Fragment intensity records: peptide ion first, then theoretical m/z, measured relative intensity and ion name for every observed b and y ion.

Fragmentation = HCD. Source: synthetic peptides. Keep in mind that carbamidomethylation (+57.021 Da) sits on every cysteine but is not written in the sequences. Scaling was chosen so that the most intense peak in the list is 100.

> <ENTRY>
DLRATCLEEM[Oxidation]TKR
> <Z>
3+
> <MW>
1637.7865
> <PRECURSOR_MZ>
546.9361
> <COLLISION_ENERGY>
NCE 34
# M/Z,intensity [%],Ion
175.1190,60.5,y1
202.6344,2.7,y3++
229.1183,9.7,b2
276.1521,13.4,y4++
279.1557,9.5,b5++
303.2139,15.9,y2
340.6734,22.3,y5++
359.1711,35.1,b6++
385.2194,11.5,b3
404.2616,38.2,y3
405.1947,8.9,y6++
415.7131,11.5,b7++
456.2565,9.2,b4
461.7368,6.2,y7++
480.2344,7.4,b8++
541.7521,4.6,y8++
544.7557,2.6,b9++
551.2970,29.6,y4
557.3042,51.7,b5
592.2759,1.6,y9++
627.7945,3.1,y10++
680.3396,49.0,y5
705.8450,5.0,y11++
717.3348,100.0,b6
809.3822,33.3,y6
830.4189,32.7,b7
922.4662,6.2,y7
959.4615,18.5,b8
1088.5040,4.7,b9

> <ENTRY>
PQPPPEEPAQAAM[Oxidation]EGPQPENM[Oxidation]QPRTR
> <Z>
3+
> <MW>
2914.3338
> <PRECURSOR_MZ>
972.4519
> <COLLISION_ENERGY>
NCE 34
# M/Z,intensity [%],Ion
175.1190,13.2,y1
226.1186,100.0,b2
265.1639,2.5,y4++
276.1666,5.1,y2
323.1714,6.0,b3
402.7109,2.8,y6++
459.7323,6.3,y7++
529.3205,9.3,y4
572.7800,8.4,y9++
657.3791,2.7,y5
685.3357,3.1,y11++
713.8464,27.2,y12++
887.4040,5.4,y15++
918.4574,7.7,y7
922.9225,6.7,y16++
1070.9967,29.1,y19++
1071.5105,47.5,b10
1135.5181,11.2,y20++
1200.0393,4.3,y21++
1248.5658,34.7,y22++
1297.0922,13.2,y23++
1345.6185,19.5,y24++
1426.6855,4.0,y12

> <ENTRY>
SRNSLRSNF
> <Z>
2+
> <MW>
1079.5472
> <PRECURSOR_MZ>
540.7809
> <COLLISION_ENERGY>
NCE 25
# M/Z,intensity [%],Ion
166.0863,32.4,y1
244.1404,35.3,b2
280.1292,10.0,y2
357.7039,41.8,b6++
367.1612,13.8,y3
401.2199,20.1,b7++
458.2414,97.7,b8++
497.2649,12.4,y8++
523.2623,65.8,y4
558.2994,16.3,b5
636.3464,11.8,y5
723.3784,28.4,y6
837.4213,100.0,y7

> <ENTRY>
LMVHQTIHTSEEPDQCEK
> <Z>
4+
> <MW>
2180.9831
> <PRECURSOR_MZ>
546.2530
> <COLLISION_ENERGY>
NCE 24
# M/Z,intensity [%],Ion
147.1128,3.8,y1
245.1318,4.4,b2
276.1554,1.8,y2
282.6259,2.7,y4++
388.6658,80.2,y6++
426.5484,3.4,b11+++
436.1860,12.7,y3
469.5626,11.7,b12+++
480.7578,1.2,b8++
481.2592,3.4,b4
531.2817,5.2,b9++
540.2559,11.4,b14+++
564.2446,19.6,y4
574.7977,2.6,b10++
639.3190,36.0,b11++
646.6268,6.9,y16+++
679.2715,16.4,y5
680.2777,4.3,y11++
703.8403,100.0,b12++
776.3243,24.2,y6
809.8801,6.5,b14++

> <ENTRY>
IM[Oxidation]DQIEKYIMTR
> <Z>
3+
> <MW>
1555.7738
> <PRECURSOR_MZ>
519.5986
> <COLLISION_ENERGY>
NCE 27
# M/Z,intensity [%],Ion
175.1190,5.7,y1
261.1267,7.0,b2
276.1666,3.1,y2
406.2284,4.2,y6++
407.2071,19.1,y3
470.7497,1.7,y7++
504.2122,9.4,b4
527.2917,6.6,y8++
591.3210,11.5,y9++
617.2963,5.5,b5
641.3145,2.0,b10++
648.8345,69.4,y10++
683.3545,23.9,y5
722.3522,100.0,y11++
746.3389,2.9,b6
811.4495,9.7,y6
874.4339,2.9,b7
940.4921,6.7,y7
1037.4972,2.3,b8
1053.5762,6.5,y8

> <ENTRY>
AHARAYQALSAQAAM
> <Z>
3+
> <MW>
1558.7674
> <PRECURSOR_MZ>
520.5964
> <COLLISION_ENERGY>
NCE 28
# M/Z,intensity [%],Ion
150.0583,77.1,y1
209.1033,5.2,b2
221.0954,33.4,y2
292.1326,7.7,y3
399.7039,8.6,b7++
435.2225,37.1,b8++
436.2415,4.8,b4
491.7645,42.3,b9++
535.2805,53.0,b10++
570.7991,23.0,b11++
634.8284,100.0,b12++
670.3420,78.6,b6
670.3469,78.6,b13++
705.8655,13.5,b14++
869.4377,7.4,b8
982.5217,17.5,b9
1069.5537,4.4,b10
1140.5908,9.9,b11

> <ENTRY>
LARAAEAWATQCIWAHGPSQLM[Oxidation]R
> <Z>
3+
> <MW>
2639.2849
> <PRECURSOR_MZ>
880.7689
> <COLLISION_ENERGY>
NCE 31
# M/Z,intensity [%],Ion
175.1190,26.1,y1
435.2350,9.9,b8++
470.7536,11.2,b9++
471.2347,61.9,y8++
506.7533,13.9,y9++
521.2775,16.3,b10++
585.3067,16.3,b11++
599.7929,29.3,y10++
612.3464,14.7,b6
665.3221,45.3,b12++
683.3835,52.2,b7
747.3818,39.4,y6
804.4033,100.0,y7
814.9037,24.4,b14++
850.4223,33.6,b15++
869.4628,29.6,b8
918.9518,30.1,b16++
940.4999,48.3,b9
941.4622,82.3,y8
947.4625,39.6,b17++
1012.4993,40.5,y9
1041.5476,25.1,b10
1103.5342,18.6,b20++
1169.6062,28.4,b11
1198.5786,33.7,y10
1329.6368,18.5,b12
1442.7209,38.6,b13
1699.8373,29.1,b15

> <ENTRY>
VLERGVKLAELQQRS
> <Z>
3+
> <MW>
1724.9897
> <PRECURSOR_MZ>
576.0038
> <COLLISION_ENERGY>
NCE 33
# M/Z,intensity [%],Ion
106.0499,4.7,y1
213.1598,13.0,b2
259.6377,2.0,y4++
262.1510,6.5,y2
316.1797,3.9,y5++
327.7003,0.7,b6++
380.7010,1.1,y6++
390.2096,25.7,y3
391.7478,10.0,b7++
416.2196,1.8,y7++
448.2898,65.5,b8++
472.7616,3.5,y8++
483.8084,29.0,b9++
498.3035,6.2,b4
518.2681,69.0,y4
536.8091,6.3,y9++
548.3297,13.9,b10++
555.3250,9.3,b5
604.8717,6.6,b11++
614.8541,1.4,y11++
631.3522,80.7,y5
654.3933,45.4,b6
668.9010,3.5,b12++
692.9046,2.2,y12++
732.9303,1.0,b13++
757.4259,20.7,y13++
760.3948,76.6,y6
782.4883,64.4,b7
813.9680,23.0,y14++
831.4319,100.0,y7
895.5724,8.6,b8
944.5160,24.0,y8
966.6095,2.5,b9
1072.6110,1.7,y9
1095.6521,4.1,b10

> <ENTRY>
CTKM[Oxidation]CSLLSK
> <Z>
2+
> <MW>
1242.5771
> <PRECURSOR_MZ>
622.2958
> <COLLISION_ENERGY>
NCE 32
# M/Z,intensity [%],Ion
147.1128,38.7,y1
234.1448,100.0,y2
262.0856,21.2,b2
347.2289,25.8,y3
390.1806,11.3,b3
392.6430,7.8,b6++
449.1850,5.7,b7++
491.7567,22.2,y8++
537.2159,3.8,b4
542.2805,12.2,y9++
547.3450,7.6,y5
707.3756,16.3,y6
784.2786,4.4,b6
854.4110,25.3,y7
897.3627,17.8,b7
1010.4468,9.9,b8
1097.4788,3.6,b9

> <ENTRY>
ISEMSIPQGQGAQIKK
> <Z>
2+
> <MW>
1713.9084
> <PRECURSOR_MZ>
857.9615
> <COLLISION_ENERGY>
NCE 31
# M/Z,intensity [%],Ion
147.1128,2.1,y1
201.1234,4.0,b2
275.2078,3.2,y2
330.1660,6.8,b3
388.2918,1.4,y3
461.2065,2.7,b4
479.2774,0.5,y9++
516.3504,2.1,y4
527.8038,10.3,y10++
548.2385,4.6,b5
584.3458,1.5,y11++
587.3875,1.2,y5
644.4090,5.5,y6
661.3225,1.2,b6
693.3821,1.1,y13++
772.4676,1.1,y7
801.4194,0.9,y15++
829.4890,11.1,y8
957.5476,2.0,y9
1054.6003,100.0,y10
1167.6844,5.5,y11
1254.7164,7.3,y12
1385.7570,1.6,y13
1601.8315,0.6,y15

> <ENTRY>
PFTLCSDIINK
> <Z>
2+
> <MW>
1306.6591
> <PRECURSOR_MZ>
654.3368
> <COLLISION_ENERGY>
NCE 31
# M/Z,intensity [%],Ion
147.1128,29.2,y1
245.1284,100.0,b2
261.1557,84.5,y2
346.1761,74.8,b3
374.2398,35.5,y3
425.2104,4.4,y7++
459.2602,12.9,b4
481.7524,5.1,y8++
487.3239,23.4,y4
532.2762,1.8,y9++
602.3508,8.4,y5
605.8105,6.7,y10++
619.2908,6.9,b5
689.3828,29.1,y6
706.3229,2.9,b6
821.3498,34.0,b7
849.4135,67.5,y7
934.4339,20.6,b8
962.4976,45.2,y8
1047.5179,10.1,b9
1063.5452,99.1,y9
1210.6136,31.0,y10

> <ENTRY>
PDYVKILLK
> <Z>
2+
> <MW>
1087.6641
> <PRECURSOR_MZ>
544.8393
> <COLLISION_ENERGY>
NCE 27
# M/Z,intensity [%],Ion
147.1128,84.9,y1
213.0870,100.0,b2
260.1969,35.0,y2
373.2809,20.2,y3
376.1503,47.2,b3
415.2445,6.7,b7++
438.7995,48.6,y7++
471.7866,6.4,b8++
475.2187,28.0,b4
486.3650,12.5,y4
496.3130,38.5,y8++
603.3137,12.9,b5
614.4600,36.2,y5
713.5284,26.3,y6
716.3978,20.7,b6
829.4818,17.8,b7
876.5917,59.4,y7
942.5659,33.2,b8
991.6187,37.0,y8

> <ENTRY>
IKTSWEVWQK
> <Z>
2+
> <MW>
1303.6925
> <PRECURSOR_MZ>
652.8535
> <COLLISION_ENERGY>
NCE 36
# M/Z,intensity [%],Ion
147.1128,28.4,y1
242.1863,50.8,b2
275.1714,30.9,y2
343.2340,5.6,b3
461.2507,100.0,y3
560.3191,41.0,y4
596.3115,23.6,y9++
689.3617,21.8,y5
844.4564,5.4,b7
875.4410,22.6,y6
962.4730,38.1,y7
1030.5356,4.1,b8
1063.5208,95.6,y8